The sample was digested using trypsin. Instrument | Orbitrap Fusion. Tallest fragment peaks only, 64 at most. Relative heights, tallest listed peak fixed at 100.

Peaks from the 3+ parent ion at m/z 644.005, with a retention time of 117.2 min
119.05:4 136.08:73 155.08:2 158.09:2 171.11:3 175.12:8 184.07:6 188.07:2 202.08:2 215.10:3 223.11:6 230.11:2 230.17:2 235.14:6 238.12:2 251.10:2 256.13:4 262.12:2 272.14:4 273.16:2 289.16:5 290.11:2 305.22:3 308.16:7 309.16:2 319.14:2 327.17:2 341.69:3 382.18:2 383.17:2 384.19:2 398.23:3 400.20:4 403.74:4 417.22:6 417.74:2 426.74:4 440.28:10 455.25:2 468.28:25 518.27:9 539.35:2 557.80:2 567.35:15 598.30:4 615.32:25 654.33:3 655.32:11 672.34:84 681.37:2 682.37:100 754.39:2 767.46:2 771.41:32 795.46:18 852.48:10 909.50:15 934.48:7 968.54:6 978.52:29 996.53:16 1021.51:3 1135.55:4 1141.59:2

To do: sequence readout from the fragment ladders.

Precursor m/z = 644.005, charge = 3+, neutral mass = 1928.993 Da.

y ions, from the C-terminus, starting at water plus a proton (19.018):
y1 175.12: +156.10 = R
y2 289.16: +114.04 = N
y3 417.22: +128.06 = Q
y4 518.27: +101.05 = T
y5 615.32: +97.05 = P
y6 672.34: +57.02 = G
y7 771.41: +99.07 = V
y8 934.48: +163.07 = Y
y9 1021.51: +87.03 = S
y? 1135.55: +114.04 = a mass that would fit N, or G + G
From the last y ion to the intact peptide (MH+): 794.45 = residues not identified by this step

For the b series, read from the N-terminus and start from a proton (1.007):
b1 468.28: +467.27 = Y with the terminal +304.21
b2 567.35: +99.07 = V
b3 682.37: +115.02 = D
b4 795.46: +113.09 = L/I
b5 852.48: +57.02 = G
b6 909.50: +57.02 = G
b7 996.53: +87.03 = S

Peptide: (tmtpro)-YVDLGGSYVGPTQNR | calculated mass: 1928.992 Da. Note that the steps do not separate L from I.

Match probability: 99%
Labelled peaks: [(136.08, "Y immonium"), (155.08, "internal GP"), (158.09, "y1-NH3"), (171.11, "internal LG"), (175.12, "y1"), (184.07, "internal GGS-H2O"), (202.08, "internal GGS"), (215.10, "internal VD"), (223.11, "internal SY-CO"), (230.11, "internal TQ"), (238.12, "internal GPT-H2O"), (251.10, "internal SY"), (256.13, "internal GPT"), (272.14, "y2-NH3"), (289.16, "y2"), (305.22, "tag ion"), (308.16, "y5++"), (309.16, "internal PTQ-H2O"), (327.17, "internal PTQ"), (384.19, "internal GPTQ"), (400.20, "y3-NH3"), (417.22, "y3"), (440.28, "a1"), (468.28, "b1"), (518.27, "y4"), (539.35, "a2"), (567.35, "b2"), (598.30, "y5-NH3"), (615.32, "y5"), (654.33, "y6-H2O"), (655.32, "y6-NH3"), (672.34, "y6"), (682.37, "b3"), (754.39, "y7-NH3"), (767.46, "a4"), (771.41, "y7"), (795.46, "b4"), (852.48, "b5"), (909.50, "b6"), (934.48, "y8"), (968.54, "a7"), (978.52, "b7-H2O"), (996.53, "b7"), (1021.51, "y9"), (1135.55, "y11"), (1141.59, "b8-H2O")]